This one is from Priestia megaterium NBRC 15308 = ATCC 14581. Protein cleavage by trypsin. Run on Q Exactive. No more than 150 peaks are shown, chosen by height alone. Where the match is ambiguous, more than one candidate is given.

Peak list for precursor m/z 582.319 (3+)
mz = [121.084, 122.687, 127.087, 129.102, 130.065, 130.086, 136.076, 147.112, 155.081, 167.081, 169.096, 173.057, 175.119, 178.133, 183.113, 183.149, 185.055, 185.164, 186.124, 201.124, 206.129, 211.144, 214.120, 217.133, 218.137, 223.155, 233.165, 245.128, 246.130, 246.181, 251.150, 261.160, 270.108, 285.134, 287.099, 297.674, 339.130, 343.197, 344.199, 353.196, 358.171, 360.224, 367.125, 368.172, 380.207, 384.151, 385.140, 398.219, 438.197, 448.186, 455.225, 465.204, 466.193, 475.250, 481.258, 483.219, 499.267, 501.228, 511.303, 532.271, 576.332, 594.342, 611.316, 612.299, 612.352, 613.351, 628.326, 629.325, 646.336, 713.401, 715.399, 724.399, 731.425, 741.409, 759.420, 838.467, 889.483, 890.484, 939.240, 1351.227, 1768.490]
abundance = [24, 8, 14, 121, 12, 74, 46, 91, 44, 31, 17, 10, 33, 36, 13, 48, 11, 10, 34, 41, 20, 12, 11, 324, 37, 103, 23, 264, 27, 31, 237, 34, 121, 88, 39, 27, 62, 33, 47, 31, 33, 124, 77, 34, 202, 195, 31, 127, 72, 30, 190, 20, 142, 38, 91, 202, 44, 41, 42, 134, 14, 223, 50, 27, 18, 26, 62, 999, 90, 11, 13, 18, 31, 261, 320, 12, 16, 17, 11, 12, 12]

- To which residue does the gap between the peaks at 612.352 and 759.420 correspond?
  Peak-to-peak difference 147.068; matches phenylalanine (F), residue mass 147.068.

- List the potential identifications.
  HLFITFPFLPGDNVK (prob. 0.99)

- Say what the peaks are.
  127.087  int. PG-CO
129.102  y1-H2O+
130.086  y1-NH3+
147.112  y1+
155.081  int. PG
173.057  int. GD
183.149  int. LP-CO
186.124  int. NV-CO
211.144  int. LP
214.120  int. NV
217.133  int. FP-CO
218.137  int. FP-CO 13C
223.155  a2+
233.165  int. LF-CO
245.128  int. FP
246.130  int. FP 13C
246.181  y2+
251.150  b2+
261.160  int. LF
270.108  int. PGD
287.099  int. GDN
297.674  b5-H2O++
343.197  y3-NH3+
360.224  y3+
384.151  int. PGDN
398.219  b3+
475.250  y4+
483.219  int. PGDNV
511.303  b4+
532.271  y5+
594.342  b5-H2O+
611.316  y6-H2O+
612.299  y6-NH3+
612.352  b5+
629.325  y6+
724.399  y7-H2O+
731.425  a6+
741.409  b6-H2O+
759.420  b6+
838.467  b7-H2O+
889.483  y8+
890.484  y8+ 13C

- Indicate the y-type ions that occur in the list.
  y1, y2, y3, y4, y5, y6 and y8.